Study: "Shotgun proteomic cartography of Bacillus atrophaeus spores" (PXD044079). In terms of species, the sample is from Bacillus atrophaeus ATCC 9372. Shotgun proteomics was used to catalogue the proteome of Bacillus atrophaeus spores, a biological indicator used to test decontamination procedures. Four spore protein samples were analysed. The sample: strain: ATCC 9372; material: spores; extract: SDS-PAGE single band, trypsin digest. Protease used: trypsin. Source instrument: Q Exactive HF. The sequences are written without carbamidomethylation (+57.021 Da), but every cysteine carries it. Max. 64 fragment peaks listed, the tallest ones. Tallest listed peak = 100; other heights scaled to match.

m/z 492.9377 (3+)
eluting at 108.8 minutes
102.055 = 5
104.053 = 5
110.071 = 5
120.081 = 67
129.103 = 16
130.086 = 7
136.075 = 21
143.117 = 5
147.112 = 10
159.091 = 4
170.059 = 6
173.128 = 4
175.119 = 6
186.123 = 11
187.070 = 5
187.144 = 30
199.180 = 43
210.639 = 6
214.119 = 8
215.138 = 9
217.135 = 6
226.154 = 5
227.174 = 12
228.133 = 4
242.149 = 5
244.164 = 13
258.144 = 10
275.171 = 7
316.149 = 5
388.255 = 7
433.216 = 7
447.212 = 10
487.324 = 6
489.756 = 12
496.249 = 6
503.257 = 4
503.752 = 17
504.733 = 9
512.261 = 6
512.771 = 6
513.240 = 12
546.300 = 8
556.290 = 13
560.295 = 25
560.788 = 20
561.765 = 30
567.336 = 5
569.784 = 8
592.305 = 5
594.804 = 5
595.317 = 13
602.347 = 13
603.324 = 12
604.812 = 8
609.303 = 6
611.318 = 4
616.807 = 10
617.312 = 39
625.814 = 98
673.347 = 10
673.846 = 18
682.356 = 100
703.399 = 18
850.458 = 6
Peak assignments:
mz,ion
147.112,y1 +K
275.171,y2 +Q
388.255,y3 +L
487.324,y4 +V
244.164,y4 2+
602.347,y5 +D
703.399,y6 +T
850.458,y7 +F
215.138,b2 +TL
129.103,y1-H2O
130.086,y1-NH3
258.144,y2-NH3
187.144,a2
228.133,internal VGA
316.149,internal TDV
120.081,immonium F
Proposed sequence: TLNVGAAFTDVLQK
Reliability: 0.90
Not ruled out: none
Monoisotopic mass: 1475.7984 Da | Mass error: -4.8 ppm | Explained intensity: 25% | From protein: OxdC1 (BATR1942_09125, A0ABM5LXZ9) | Position in protein: 366-379 | Residues the ladder does not order: T1-L2, N3-A7